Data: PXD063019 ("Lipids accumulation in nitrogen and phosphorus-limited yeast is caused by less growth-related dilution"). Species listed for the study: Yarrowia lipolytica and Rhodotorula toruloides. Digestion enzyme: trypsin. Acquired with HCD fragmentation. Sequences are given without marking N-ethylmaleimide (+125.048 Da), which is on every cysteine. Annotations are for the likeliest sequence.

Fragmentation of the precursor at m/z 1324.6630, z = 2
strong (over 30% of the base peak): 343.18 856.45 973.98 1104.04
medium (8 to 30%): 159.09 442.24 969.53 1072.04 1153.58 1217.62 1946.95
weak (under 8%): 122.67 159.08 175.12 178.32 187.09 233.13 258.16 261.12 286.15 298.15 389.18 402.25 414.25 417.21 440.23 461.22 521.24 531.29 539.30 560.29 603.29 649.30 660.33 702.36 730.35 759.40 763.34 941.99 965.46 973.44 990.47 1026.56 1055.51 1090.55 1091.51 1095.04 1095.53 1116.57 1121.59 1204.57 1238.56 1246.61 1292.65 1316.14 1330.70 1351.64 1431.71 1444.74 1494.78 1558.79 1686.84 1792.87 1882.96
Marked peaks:
y1 175.12
y3 402.25
y4 531.29
y5 660.33
y6 759.40
y7 856.45
y8 969.53
y9 1116.57
y10 1217.62
y11 1330.70
y12 1444.74
y13 1558.79
y14 1686.84
y16 1946.95
y16^2 973.98
y17^2 1055.51
y18^2 1104.04
y19^2 1153.58
y20^2 1246.61
b3 343.18
b4 442.24
b5 539.30
b6 702.36
b10 1204.57
b12 1431.71
b15 1792.87
y13-CH4SO 1494.78
y16-CH4SO 1882.96
y16-CH4SO^2 941.99
y16-NH3^2 965.46
y18-CH4SO^2 1072.04
y18-H2O^2 1095.04
y18-NH3^2 1095.53
a4 414.25
precursor-NH3^2 1316.14
int. PY-CO 233.13
int. VW-CO 258.16
int. PY 261.12
int. VW 286.15
int. PYQ 389.18
int. PYPY 521.24
int. PYPYQ 649.30
int. PYQNNI 730.35
int. PYPYQN 763.34
immonium W 159.09
Interpretation: GVWVPYPYQNNITM[+15.9949]LPVEEQVR
Estimated probability: 99%
Formula: C121H182N30O35S | Theoretical neutral mass: 2647.3105 Da | Share of listed intensity explained: 91% | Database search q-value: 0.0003 | Residues the ladder does not order: G1-V2, P7-Y8, Q20-V21